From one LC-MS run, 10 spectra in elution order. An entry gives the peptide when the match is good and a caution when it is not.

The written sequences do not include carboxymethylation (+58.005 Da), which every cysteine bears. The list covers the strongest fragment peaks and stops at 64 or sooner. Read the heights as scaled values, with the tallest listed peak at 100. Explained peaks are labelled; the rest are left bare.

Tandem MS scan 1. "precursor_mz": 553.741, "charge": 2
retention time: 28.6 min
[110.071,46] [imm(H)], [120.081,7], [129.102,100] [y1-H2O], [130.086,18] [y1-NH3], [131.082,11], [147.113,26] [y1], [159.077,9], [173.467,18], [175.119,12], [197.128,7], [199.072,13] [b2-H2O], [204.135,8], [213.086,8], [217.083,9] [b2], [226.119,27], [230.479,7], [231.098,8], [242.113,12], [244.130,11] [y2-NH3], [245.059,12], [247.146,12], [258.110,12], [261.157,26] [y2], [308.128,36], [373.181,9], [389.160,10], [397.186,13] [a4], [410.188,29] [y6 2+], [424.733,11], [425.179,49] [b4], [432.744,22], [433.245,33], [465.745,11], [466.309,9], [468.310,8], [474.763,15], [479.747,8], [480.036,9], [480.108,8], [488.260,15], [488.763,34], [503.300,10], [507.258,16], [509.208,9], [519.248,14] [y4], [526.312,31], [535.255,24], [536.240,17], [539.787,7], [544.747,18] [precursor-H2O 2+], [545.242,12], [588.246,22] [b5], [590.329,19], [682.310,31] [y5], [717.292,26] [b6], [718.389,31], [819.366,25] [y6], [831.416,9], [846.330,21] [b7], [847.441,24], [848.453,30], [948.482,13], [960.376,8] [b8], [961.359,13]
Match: (fo)-TSAHYEENK
ID confidence: 85%
Modified residues: formylation on the N-terminus
Molecular formula: C46H67N13O19
Monoisotopic mass: 1105.4676 Da
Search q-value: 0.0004

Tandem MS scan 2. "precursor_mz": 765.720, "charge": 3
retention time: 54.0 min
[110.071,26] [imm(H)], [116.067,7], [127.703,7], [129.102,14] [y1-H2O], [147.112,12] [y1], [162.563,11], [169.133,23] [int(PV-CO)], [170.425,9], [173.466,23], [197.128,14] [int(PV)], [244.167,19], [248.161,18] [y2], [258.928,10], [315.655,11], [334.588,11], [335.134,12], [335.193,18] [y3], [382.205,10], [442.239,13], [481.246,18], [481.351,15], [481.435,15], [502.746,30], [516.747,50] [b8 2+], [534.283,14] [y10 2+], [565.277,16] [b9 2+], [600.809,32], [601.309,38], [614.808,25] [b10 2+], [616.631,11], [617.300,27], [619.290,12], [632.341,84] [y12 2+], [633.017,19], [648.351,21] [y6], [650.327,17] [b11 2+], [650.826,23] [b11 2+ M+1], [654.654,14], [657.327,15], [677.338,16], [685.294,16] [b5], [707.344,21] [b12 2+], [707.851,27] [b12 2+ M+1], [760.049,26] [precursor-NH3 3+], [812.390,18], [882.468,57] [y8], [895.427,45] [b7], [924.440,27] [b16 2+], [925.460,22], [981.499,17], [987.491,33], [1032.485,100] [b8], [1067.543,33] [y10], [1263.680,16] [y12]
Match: (fo)-EQDQRPLHPVANPHAEISTK
ID confidence: 65%

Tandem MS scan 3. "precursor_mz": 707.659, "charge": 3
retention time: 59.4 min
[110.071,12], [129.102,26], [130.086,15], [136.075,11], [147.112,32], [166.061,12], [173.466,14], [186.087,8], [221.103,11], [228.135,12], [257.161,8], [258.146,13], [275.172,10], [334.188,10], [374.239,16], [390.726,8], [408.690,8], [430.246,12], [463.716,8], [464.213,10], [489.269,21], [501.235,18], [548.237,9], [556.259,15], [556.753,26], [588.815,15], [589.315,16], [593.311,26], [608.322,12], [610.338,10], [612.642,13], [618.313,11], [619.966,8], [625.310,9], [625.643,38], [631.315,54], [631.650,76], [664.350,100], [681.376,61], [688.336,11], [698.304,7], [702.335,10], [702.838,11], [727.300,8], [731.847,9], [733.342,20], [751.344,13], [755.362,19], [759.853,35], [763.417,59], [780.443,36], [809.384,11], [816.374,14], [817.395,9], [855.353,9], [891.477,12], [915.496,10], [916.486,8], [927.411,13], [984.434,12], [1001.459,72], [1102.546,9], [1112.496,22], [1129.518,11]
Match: no reliable match

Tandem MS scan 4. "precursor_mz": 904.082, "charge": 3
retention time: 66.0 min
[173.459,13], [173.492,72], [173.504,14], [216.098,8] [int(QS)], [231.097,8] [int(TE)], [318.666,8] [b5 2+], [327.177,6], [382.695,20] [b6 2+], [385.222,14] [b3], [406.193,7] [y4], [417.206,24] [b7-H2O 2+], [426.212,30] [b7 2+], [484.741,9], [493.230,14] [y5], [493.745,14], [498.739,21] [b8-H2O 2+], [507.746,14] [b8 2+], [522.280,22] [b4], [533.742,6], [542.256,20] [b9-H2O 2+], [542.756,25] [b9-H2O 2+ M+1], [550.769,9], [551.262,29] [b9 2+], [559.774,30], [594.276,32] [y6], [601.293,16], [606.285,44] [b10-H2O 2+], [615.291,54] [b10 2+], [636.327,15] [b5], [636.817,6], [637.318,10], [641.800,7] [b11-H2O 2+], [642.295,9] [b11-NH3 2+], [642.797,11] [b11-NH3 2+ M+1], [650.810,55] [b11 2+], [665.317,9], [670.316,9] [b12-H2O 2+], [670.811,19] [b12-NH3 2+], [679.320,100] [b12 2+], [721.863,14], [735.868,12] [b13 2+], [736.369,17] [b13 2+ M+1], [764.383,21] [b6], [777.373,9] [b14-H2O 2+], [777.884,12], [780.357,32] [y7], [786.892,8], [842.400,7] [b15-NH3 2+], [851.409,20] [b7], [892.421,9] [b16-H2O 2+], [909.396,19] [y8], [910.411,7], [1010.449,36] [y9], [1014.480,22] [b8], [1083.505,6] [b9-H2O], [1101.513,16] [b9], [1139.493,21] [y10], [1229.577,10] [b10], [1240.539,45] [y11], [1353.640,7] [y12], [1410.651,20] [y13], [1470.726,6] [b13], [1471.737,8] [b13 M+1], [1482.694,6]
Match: RVEHNQSYSQAGITETEWTSGS(fo)SK
ID confidence: 40%
Lower-ranked matches: RVEHNQSYSQAGITETEWTSGSS(fo)K - 40%
Positional isomers that this scan does not fully resolve.
Taxon: Homo sapiens

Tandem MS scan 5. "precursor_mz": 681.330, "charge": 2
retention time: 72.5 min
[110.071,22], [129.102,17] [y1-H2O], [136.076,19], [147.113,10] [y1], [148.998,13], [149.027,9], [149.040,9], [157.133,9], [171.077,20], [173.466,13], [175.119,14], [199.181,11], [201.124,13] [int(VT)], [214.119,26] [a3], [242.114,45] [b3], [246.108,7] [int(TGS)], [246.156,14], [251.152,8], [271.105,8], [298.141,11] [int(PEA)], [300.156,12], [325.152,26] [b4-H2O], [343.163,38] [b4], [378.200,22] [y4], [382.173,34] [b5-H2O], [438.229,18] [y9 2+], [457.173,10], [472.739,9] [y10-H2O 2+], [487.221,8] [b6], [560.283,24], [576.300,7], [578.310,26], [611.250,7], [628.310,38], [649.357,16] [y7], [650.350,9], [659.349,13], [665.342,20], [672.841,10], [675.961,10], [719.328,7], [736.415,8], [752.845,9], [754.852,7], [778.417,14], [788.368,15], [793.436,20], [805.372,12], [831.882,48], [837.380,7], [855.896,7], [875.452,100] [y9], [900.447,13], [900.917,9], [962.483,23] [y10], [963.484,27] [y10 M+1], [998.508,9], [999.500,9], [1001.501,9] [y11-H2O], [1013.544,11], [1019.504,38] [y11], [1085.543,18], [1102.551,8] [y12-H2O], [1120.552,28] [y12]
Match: (fo)-GGVTGSPEASISGSK
ID confidence: 85%
Modified residues: formylation on the N-terminus
Molecular formula: C55H92N16O24
Monoisotopic mass: 1360.6470 Da
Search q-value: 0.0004
Taxon: Homo sapiens

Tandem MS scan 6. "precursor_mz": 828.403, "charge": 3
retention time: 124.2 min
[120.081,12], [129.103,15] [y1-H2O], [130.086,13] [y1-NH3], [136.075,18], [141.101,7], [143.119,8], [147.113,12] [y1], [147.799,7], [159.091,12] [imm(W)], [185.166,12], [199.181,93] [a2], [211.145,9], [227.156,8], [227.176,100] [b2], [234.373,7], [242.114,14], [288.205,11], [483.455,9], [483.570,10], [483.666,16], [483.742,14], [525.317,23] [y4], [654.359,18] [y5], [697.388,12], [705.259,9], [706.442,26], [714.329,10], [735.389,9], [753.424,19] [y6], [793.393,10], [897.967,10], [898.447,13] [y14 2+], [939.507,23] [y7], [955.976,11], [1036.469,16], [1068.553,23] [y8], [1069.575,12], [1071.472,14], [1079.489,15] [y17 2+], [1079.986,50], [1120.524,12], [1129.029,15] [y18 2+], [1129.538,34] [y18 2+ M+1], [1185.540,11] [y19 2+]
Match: ILVSCNN(deam)QQDLQEWVEHLQK
ID confidence: 50%
Lower-ranked matches: ILVSCN(deam)NQQDLQEWVEHLQK - 20%; ILVSCNNQQ(deam)DLQEWVEHLQK - 10%; ILVSCNNQ(deam)QDLQEWVEHLQK - 5%
Positional isomers that this scan does not fully resolve.
Taxon: Homo sapiens

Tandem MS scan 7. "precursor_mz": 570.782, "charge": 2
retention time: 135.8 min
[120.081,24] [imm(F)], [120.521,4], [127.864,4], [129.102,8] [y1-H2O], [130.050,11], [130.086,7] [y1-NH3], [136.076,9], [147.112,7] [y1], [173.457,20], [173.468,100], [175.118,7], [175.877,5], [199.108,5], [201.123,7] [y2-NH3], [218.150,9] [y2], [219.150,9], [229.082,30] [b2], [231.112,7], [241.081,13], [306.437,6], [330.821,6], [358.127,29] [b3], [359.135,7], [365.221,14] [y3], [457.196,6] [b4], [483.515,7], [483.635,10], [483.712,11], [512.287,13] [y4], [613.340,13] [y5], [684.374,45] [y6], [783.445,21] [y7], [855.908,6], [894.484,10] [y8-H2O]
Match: (fo)-AEEVATFFAK
ID confidence: 85%
Modified residues: formylation on the N-terminus
Molecular formula: C53H77N11O17
Monoisotopic mass: 1139.5499 Da
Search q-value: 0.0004
Taxon: Homo sapiens

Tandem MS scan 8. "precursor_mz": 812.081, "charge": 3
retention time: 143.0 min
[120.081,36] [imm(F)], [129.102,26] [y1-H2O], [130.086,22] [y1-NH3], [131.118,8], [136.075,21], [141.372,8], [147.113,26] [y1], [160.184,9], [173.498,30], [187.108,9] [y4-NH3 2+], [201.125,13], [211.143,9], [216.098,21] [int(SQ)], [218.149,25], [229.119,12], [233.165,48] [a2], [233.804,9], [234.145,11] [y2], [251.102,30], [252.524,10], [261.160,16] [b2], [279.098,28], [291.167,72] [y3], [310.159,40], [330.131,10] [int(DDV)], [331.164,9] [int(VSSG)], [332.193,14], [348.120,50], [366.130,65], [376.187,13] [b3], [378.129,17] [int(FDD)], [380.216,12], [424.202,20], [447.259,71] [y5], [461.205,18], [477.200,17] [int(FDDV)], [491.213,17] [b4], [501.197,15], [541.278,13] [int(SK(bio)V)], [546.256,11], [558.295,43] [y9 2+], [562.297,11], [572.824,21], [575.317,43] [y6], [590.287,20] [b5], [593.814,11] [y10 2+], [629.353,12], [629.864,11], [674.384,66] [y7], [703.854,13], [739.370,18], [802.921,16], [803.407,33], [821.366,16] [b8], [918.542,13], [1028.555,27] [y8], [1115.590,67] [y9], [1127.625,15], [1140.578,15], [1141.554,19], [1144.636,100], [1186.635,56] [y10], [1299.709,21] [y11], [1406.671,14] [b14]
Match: IFDDVSSGVSQLASK(bio)VQGVGSK
ID confidence: 90%
Modified residues: biotinylation on K15
Molecular formula: C105H172N28O36S
Monoisotopic mass: 2433.2210 Da
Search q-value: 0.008
Taxon: Homo sapiens

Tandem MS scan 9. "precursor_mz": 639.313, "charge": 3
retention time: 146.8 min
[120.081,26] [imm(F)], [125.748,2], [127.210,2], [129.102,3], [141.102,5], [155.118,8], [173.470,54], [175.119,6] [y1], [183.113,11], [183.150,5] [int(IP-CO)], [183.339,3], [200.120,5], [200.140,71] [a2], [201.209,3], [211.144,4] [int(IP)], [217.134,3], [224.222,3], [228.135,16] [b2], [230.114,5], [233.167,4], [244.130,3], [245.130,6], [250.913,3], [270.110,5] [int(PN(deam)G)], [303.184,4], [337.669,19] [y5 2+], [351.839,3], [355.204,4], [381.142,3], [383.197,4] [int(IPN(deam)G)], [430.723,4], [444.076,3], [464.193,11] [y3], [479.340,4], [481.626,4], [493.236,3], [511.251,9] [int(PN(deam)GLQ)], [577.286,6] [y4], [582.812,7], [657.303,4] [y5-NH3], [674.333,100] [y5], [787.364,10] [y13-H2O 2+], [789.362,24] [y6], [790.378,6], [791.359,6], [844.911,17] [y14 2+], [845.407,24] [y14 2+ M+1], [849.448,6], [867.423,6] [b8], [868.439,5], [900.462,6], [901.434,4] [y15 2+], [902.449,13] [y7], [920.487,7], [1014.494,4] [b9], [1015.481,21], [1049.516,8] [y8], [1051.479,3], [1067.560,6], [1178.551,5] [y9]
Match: NIPN(deam)GLQEFLDPLCQR
ID confidence: 95%
Modified residues: deamidation on N4
Molecular formula: C83H130N22O28S
Monoisotopic mass: 1914.9146 Da
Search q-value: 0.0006
Taxon: Homo sapiens

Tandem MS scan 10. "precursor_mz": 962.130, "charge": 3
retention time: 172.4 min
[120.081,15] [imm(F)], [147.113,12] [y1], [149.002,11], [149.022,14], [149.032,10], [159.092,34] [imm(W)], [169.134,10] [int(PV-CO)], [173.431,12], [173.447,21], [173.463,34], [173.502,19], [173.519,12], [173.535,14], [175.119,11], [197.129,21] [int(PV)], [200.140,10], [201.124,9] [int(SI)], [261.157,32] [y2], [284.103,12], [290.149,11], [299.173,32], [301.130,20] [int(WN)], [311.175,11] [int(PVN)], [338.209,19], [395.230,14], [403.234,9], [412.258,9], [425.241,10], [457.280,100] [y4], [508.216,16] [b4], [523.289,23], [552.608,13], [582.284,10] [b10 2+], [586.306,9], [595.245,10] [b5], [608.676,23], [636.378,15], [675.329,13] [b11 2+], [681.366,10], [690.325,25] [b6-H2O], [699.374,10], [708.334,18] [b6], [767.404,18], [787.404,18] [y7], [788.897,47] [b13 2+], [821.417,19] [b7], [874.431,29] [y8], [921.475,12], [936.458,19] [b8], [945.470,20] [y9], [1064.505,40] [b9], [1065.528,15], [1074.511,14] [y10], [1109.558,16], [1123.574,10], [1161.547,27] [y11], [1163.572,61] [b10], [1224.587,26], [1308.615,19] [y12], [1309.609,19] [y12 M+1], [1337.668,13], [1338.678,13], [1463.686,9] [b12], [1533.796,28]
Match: (fo)-VHNESILDQVWNIFSEASNSEPVNK
ID confidence: 85%
Modified residues: formylation on the N-terminus
Molecular formula: C126H190N34O44
Monoisotopic mass: 2883.3675 Da
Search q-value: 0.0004
Taxon: Homo sapiens

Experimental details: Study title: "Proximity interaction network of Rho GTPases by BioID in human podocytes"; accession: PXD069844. The sample comes from Homo sapiens. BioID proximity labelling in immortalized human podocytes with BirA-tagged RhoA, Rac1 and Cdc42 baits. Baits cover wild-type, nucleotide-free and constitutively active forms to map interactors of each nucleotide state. Doxycycline-induced BirA-Rho GTPase, 50 uM biotin 16 h, RIPA lysis, streptavidin pulldown, gel stacking band, trypsin digestion, nanoLC 3 h gradient, Orbitrap Fusion HCD, Mascot search. Recorded for this sample: material: immortalized podocytes, streptavidin pulldown; treatment: BioID bait Rac1; genotype: nucleotide-free mutant. enzyme=trypsin. MS/MS acquired on Orbitrap Fusion.